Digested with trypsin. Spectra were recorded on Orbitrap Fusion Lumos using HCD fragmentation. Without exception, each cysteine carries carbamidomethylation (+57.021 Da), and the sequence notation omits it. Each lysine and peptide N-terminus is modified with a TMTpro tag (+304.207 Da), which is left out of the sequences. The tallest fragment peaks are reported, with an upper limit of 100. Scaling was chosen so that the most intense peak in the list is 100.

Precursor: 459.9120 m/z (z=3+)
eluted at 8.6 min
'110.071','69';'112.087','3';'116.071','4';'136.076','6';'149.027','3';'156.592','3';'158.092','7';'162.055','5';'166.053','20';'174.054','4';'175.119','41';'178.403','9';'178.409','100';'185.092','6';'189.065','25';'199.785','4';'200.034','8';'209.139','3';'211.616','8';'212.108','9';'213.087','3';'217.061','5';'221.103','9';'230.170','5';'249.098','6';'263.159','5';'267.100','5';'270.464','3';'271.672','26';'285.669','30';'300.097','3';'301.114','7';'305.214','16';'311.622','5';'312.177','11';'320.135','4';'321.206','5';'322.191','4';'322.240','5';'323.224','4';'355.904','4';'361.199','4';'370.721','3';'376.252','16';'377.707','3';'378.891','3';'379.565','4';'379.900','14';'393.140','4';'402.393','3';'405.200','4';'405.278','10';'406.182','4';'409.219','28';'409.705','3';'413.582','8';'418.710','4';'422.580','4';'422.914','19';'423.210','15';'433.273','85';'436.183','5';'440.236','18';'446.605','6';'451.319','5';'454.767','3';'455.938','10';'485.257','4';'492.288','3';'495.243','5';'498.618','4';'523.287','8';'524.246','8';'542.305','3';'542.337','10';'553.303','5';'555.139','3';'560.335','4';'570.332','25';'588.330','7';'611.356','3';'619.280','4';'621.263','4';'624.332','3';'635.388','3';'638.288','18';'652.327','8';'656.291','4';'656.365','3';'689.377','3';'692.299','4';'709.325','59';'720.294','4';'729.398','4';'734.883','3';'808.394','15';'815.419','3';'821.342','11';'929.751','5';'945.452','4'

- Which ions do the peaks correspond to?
  175.119  y1
409.219  y3
524.246  y4
638.288  y5
709.325  y6
808.394  y7
945.452  y8
433.273  b1
570.332  b2
285.669  b2++
370.721  b4++
485.257  b6++
158.092  y1-NH3
621.263  y5-NH3
692.299  y6-NH3
553.303  b2-NH3
405.278  a1
542.337  a2
301.114  internal AND
393.140  internal NDY
110.071  imm. H
112.087  imm. R-NH3
136.076  imm. Y
305.214  whole tag

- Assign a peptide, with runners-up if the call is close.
  QHVANDYAR - 0.99

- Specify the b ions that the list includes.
  b1, b2, b4 and b6.

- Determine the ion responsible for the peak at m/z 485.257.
  The ion b6++ gives the peak at m/z 485.257; it corresponds to the first 6 residues (QHVAND), charge 2+.